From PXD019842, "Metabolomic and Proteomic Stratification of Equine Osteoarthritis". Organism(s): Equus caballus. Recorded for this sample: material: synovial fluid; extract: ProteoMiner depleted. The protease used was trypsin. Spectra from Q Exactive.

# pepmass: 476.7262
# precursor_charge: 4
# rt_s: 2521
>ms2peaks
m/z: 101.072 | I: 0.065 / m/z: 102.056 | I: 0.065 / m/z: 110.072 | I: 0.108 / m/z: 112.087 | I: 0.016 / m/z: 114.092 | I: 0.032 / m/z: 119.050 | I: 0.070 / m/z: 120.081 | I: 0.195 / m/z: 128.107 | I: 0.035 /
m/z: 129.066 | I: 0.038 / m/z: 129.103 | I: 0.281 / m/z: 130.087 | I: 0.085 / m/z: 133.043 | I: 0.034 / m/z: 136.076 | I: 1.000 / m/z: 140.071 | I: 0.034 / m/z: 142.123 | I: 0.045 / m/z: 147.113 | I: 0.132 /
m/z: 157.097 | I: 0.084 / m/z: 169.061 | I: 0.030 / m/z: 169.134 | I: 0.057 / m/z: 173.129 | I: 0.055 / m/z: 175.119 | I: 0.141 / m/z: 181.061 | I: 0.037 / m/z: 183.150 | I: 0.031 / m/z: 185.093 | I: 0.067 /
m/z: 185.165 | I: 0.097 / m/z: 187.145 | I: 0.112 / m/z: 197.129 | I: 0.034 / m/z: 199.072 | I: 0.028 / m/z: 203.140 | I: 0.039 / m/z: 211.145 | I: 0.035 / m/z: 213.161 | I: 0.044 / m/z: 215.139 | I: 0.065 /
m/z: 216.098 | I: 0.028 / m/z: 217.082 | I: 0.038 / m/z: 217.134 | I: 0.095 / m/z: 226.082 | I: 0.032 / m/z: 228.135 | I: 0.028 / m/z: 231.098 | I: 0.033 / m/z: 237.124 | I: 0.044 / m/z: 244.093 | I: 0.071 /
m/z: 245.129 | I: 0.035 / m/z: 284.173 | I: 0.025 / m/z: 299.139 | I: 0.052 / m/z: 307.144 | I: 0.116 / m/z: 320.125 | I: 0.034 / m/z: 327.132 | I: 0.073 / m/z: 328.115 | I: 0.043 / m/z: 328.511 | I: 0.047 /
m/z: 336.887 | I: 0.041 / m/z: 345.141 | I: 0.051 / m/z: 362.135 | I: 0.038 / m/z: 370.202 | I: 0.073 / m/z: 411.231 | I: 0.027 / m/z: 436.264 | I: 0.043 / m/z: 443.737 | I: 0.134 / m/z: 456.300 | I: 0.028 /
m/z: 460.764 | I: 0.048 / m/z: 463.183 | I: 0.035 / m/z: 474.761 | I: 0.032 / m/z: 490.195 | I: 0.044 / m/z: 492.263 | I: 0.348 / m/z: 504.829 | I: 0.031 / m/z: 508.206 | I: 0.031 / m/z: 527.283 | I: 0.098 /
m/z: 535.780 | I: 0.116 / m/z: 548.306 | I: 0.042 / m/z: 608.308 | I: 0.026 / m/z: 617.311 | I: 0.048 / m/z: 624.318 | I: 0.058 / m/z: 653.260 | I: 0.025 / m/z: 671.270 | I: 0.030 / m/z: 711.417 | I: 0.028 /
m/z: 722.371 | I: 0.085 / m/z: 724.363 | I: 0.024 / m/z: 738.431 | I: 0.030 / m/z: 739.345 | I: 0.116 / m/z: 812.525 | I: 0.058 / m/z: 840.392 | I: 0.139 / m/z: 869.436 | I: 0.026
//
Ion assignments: y1 (175.119), y6^2+ (370.202), y7^2+ (443.737), y8^2+ (492.263), y8^3+ (328.511), y9^2+ (535.780), y10^2+ (617.311), b2 (244.093), b3 (345.141), b4 (508.206), b5 (671.270), y4-17 (548.306), y6-17 (722.371), y7-17 (869.436), y10-18^2+ (608.308), b2-18 (226.082), b3-18 (327.132), b3-17 (328.115), b4-18 (490.195), b5-18 (653.260), a1 (101.072), a2 (216.098), SP-28 internal (157.097), SP internal (185.093), DT-18 internal (199.072), DT internal (217.082), PF-28 internal (217.134), PF internal (245.129), immonium H (110.072), immonium R-17 (112.087), immonium F (120.081), immonium Y (136.076)
Best match: QDTYYYSPFSSPHRR
Confidence in the match: confident, 99%
Mods: none | Formula: C86H118N24O26 | Precursor mass error: +5.7 ppm | Bonds covered: 9 of 14 | Stretches of unproven order: Q1-D2, S10-R14